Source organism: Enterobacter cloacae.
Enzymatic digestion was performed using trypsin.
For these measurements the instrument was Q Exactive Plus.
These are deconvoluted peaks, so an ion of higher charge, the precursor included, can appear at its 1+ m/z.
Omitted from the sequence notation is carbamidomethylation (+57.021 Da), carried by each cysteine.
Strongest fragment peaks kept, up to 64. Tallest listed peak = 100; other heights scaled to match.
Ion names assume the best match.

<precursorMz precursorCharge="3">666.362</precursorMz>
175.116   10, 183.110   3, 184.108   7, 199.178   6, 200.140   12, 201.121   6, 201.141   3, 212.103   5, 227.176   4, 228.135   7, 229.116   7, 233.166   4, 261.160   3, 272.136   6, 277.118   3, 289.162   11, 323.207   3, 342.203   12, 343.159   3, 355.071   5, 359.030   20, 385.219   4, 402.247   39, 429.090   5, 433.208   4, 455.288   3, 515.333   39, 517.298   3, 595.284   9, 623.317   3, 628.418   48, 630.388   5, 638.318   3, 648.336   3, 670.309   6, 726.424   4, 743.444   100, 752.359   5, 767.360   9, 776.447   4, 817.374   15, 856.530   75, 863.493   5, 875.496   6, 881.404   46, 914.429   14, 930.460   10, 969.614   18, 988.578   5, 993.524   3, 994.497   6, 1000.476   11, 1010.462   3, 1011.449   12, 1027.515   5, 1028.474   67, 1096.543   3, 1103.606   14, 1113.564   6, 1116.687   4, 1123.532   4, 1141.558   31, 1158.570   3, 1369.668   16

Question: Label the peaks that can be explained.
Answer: 743.44 is y6, 856.53 is y7, 1028.47 is b9, 628.42 is y5, 881.40 is b8, 515.33 is y4, 402.25 is y3, 1141.56 is b10, 969.61 is y8, 1369.67 is b12, 200.14 is IN-CO internal, 342.20 is LLD internal, 1011.45 is b9-NH3, 289.16 is y2, 1000.48 is a9, 228.14 is IN internal, 184.11 is a2, 272.14 is y2-NH3, 1113.56 is a10, 670.31 is PKGEEE internal, 752.36 is b7, 212.10 is b2, 385.22 is y3-NH3, 233.17 is FL-CO internal, 227.18 is LL internal, 1116.69 is y9, 726.42 is y6-NH3, 455.29 is LLDL internal, 623.32 is b6, 1010.46 is b9-H2O, 638.32 is PPKGEE internal, 323.21 is PPK internal, 277.12 is EF internal, 261.16 is FL internal

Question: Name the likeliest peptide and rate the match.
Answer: NPPKGEEEFLLDLLINR [near certain]